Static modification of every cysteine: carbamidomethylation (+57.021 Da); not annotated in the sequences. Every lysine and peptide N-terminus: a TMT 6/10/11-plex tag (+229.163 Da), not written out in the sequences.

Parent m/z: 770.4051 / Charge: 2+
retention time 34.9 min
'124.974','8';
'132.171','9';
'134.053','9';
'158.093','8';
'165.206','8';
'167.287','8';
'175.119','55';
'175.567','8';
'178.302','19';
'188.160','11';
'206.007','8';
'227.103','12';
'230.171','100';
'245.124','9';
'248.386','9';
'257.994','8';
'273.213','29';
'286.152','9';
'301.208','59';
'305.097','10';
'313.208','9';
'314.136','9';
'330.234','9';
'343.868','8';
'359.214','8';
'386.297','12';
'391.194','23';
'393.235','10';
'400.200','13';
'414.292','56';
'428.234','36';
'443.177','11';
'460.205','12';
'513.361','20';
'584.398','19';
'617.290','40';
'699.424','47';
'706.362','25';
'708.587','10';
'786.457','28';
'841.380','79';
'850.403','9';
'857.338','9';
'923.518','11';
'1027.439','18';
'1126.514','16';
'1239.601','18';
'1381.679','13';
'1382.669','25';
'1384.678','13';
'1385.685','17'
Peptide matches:
1. ALVADSHPESER, 99%
Modifications: only the fixed ones
Formula: C62[13C]4H107N18[15N]O23
Mass error: +4.2 ppm
Matched intensity: 66%
Bonds covered: 9 of 11
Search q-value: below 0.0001
From protein: Spectrin beta chain, non-erythrocytic 1 (Sptbn1, Q62261)
Position in protein: 1657-1668
Organism: Mus musculus
Neutral mass: 1538.796 Da
Ions assigned: tag ion (230.171) | y7 (841.380) | b1 (301.208) | b2 (414.292) | y1 (175.119) | b5 (699.424) | y5 (617.290) | a1 (273.213) | b6 (786.457) | y3 (391.194) | b3 (513.361) | b4 (584.398) | y9 (1027.439) | y11 (1239.601) | y10 (1126.514) | a2 (386.297) | int(PE) (227.103) | int(PESE) (443.177) | b7 (923.518) | int(PES) (314.136) | y2-H2O (286.152) | y1-NH3 (158.093)

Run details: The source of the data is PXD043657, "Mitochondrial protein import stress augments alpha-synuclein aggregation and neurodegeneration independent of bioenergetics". Organism: Mus musculus. The digesting enzyme was trypsin. Data were collected on Orbitrap Fusion Lumos.